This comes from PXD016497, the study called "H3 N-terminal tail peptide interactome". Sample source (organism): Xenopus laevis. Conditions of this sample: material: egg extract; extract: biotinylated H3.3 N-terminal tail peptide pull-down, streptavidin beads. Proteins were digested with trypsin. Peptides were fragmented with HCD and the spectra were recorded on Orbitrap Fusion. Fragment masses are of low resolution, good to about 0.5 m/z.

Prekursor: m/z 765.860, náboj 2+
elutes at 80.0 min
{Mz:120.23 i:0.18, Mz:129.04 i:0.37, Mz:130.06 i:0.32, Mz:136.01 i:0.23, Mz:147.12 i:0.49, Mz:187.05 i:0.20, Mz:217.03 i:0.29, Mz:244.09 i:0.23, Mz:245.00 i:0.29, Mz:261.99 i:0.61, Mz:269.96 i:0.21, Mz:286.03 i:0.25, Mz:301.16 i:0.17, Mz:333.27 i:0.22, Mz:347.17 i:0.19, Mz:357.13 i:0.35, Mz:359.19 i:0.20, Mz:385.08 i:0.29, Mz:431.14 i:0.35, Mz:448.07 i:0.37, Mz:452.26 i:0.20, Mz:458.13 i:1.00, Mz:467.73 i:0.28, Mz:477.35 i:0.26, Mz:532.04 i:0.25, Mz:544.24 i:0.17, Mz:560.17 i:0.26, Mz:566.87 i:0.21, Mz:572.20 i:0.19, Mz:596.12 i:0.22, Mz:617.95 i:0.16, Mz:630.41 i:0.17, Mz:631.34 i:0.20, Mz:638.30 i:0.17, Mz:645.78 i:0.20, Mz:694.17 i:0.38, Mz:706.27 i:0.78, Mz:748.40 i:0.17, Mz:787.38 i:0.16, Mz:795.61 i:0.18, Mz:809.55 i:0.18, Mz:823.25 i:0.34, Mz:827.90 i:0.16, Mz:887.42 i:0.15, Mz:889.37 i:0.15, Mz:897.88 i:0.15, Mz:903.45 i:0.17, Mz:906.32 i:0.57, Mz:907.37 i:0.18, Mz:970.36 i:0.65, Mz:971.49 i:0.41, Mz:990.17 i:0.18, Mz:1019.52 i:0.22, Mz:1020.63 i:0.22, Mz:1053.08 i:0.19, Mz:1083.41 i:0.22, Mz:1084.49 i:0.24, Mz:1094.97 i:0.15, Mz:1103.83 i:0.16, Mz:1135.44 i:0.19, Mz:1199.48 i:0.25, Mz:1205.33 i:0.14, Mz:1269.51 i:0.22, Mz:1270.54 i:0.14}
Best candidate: FNADIFESM(ox)LAEK
Estimated confidence: 99%
Not ruled out: none
Mods: oxidation on M9
Molecular formula: C68H103N15O23S
Monoisotopic mass: 1529.7072 Da
Matched intensity: 36%
Cleavages seen: 7 of 12
Protein: 60S ribosomal protein L10 (XELAEV_18038083mg, A0A974H6K2)
Measured neutral mass: 1529.705 Da
Order taken from the database: F1-N2, A3-D4, S8-L10, A11-E12
Explained peaks:
129.04  y1-H2O
147.12  y1
244.09  b2-H2O
245.00  b2-NH3
261.99  b2
347.17  y3
431.14  b4-NH3
448.07  b4
544.24  b5-NH3
694.17  y6
823.25  y7
906.32  b8-H2O
907.37  b8-H2O M+1
970.36  y8
971.49  y8 M+1
1083.41  y9
1269.51  y11
1270.54  y11 M+1